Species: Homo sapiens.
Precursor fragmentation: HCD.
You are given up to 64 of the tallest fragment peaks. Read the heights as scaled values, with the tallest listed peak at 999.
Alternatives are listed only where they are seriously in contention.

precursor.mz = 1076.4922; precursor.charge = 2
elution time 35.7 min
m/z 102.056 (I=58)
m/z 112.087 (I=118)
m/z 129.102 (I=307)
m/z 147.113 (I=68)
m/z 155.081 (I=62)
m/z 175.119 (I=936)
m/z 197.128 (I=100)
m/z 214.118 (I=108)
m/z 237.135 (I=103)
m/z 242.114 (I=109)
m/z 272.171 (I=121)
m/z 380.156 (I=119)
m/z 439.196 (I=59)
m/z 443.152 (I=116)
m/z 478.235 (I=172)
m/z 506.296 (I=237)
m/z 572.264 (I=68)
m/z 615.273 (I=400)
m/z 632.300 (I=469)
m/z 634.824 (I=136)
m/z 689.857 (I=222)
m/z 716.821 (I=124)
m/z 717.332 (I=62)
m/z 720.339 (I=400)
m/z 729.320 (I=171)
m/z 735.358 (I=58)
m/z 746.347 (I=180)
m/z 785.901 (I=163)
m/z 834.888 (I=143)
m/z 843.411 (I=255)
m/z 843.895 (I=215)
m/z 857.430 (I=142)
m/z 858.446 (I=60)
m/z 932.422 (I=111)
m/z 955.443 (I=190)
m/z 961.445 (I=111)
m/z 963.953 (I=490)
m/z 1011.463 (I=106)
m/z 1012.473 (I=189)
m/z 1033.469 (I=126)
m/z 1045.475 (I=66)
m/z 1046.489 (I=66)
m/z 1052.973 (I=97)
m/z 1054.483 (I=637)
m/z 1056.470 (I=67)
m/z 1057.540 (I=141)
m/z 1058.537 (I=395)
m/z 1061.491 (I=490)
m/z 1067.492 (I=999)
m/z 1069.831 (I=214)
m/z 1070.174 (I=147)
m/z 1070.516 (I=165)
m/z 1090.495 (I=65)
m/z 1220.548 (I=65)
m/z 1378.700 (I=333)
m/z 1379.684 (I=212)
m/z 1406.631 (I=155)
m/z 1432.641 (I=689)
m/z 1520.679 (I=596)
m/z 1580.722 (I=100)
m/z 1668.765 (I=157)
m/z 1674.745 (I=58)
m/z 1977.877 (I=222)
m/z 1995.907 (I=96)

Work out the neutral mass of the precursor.
2150.970 Da. Working: subtract the proton mass 1.00728 from the m/z, then multiply by 2.

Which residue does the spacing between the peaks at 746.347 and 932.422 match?
Difference 186.075, in line with tryptophan (W) (residue mass 186.079).

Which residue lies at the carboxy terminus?
Arginine, written R.

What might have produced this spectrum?
[-17.0265]-QNPGSPRPGSTGTWNPGSSER
How sure: firm

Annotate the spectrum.
175.119 y1 +R; 478.235 y4 +SSE; 632.300 y6 +PG; 746.347 y7 +N; 932.422 y8 +W; 1033.469 y9 +T; 1090.495 y10 +G; 1432.641 y14; 716.821 y14^2; 843.411 y16^2 +PR; 963.953 y19^2 +PGS; 380.156 b4; 720.339 b7 +SPR; 961.445 b10 +PGS; 1220.548 b13 +TGT; 1406.631 b14 +W; 1520.679 b15 +N; 1674.745 b17 +PG; 1977.877 b20 +SSE; 615.273 y6-NH3; 729.320 y7-NH3; 1668.765 y16-NH3; 834.888 y16-NH3^2; 955.443 y19-NH3^2; 1012.473 y20-NH3^2; 1045.475 b11-NH3; 1067.492 p-H2O^2; 155.081 int PG; 242.114 int PGS; 102.056 imm(E); 112.087 imm(R-NH3)